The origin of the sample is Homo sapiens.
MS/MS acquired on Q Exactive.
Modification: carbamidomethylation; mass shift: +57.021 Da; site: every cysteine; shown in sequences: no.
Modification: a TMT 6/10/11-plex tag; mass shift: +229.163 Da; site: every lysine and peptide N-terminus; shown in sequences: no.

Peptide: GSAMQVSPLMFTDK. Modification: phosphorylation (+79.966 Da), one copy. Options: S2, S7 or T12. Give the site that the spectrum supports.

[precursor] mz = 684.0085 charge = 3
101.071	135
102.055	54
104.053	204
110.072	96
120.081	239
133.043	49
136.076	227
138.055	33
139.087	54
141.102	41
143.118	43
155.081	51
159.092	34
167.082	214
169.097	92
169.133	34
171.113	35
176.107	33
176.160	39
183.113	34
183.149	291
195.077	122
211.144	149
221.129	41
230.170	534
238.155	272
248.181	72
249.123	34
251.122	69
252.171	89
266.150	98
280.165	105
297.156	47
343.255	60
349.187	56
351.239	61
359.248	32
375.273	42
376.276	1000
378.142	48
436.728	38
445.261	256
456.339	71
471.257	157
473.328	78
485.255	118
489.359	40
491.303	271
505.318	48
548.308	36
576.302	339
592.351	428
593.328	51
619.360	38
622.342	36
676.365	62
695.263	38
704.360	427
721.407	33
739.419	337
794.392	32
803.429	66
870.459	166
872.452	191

The modification resides on S7; written in full, GSAMQVS(ph)PLMFTDK. b3 at 445.261, b4 at 576.302 and b5 at 704.360 can be explained by S7 but not by S2. Agreement with y3 at 592.351, y4 at 739.419 and y5 at 870.459 is found for S7 but not for T12.

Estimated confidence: almost certain
Fragment assignments: immonium Q at 101.071, immonium M at 104.053, immonium F at 120.081, internal-PL-CO at 183.149, internal-PL at 211.144, internal-FT-CO at 221.129, tag ion at 230.170, internal-FT at 249.123, y1-NH3 at 359.248, y1 at 376.276, internal-S(ph)PL at 378.142, b3 at 445.261, y2 at 491.303, a4 at 548.308, b4 at 576.302, y3 at 592.351, a5 at 676.365, b5 at 704.360, y4-H2O at 721.407, y4 at 739.419, b6 at 803.429, y5 at 870.459, b7-H3PO4 at 872.452